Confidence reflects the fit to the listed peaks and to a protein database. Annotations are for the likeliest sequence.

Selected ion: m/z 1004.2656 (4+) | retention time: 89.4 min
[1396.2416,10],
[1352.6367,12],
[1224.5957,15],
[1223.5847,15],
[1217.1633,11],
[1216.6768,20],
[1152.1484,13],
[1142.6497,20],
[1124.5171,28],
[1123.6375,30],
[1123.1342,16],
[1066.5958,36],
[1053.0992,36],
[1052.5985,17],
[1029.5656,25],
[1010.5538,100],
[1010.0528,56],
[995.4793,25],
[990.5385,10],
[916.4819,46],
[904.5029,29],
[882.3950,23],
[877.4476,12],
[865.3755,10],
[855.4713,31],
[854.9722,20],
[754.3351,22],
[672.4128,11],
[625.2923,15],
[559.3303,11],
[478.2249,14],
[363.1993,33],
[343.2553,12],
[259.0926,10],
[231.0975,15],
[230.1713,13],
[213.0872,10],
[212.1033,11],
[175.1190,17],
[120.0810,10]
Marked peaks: 120.0810 [imm. F]; 175.1190 [y1]; 212.1033 [int PN]; 213.0872 [int ET-18]; 230.1713 [tag ion]; 231.0975 [int ET]; 259.0926 [int EE]; 343.2553 [b1]; 363.1993 [y3]; 478.2249 [y4]; 559.3303 [b3]; 625.2923 [y5]; 672.4128 [b4]; 754.3351 [y6]; 854.9722 [b13^2]; 855.4713 [b13^2 M+1]; 865.3755 [y7-17]; 882.3950 [y7]; 904.5029 [b14^2]; 916.4819 [b6]; 995.4793 [y8]; 1010.0528 [b16^2]; 1010.5538 [b16^2 M+1]; 1029.5656 [b7]; 1066.5958 [b17^2]; 1123.1342 [b18^2]; 1123.6375 [b18^2 M+1]; 1124.5171 [y9]; 1142.6497 [b8]; 1223.5847 [y10]; 1224.5957 [y10 M+1]; 1352.6367 [y11]
Call: (tmt)-LSELEDLLPSRPEVPNIIGETEEVELQEFDSTR with an M+1 precursor
Estimated confidence: fairly high
PTMs: a TMT 6/10/11-plex tag on the N-terminus
Molecular formula: C172[13C]4H283N42[15N]O63
Monoisotopic mass: 4012.0367 Da
Cleavages seen: 21 of 32
From protein: DnaJ homolog subfamily A member 2 (DNAJA2, O60884)
Location: 348-380
Measured neutral mass: 4013.033 Da (M+1 peak)

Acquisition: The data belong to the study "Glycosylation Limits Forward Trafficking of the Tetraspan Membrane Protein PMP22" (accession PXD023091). Sample species: Homo sapiens. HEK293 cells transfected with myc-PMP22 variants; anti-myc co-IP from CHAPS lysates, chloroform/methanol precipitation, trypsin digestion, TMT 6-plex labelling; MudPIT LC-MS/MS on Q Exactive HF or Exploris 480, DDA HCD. The protein sample was treated with trypsin for digestion. Peptides were fragmented with HCD.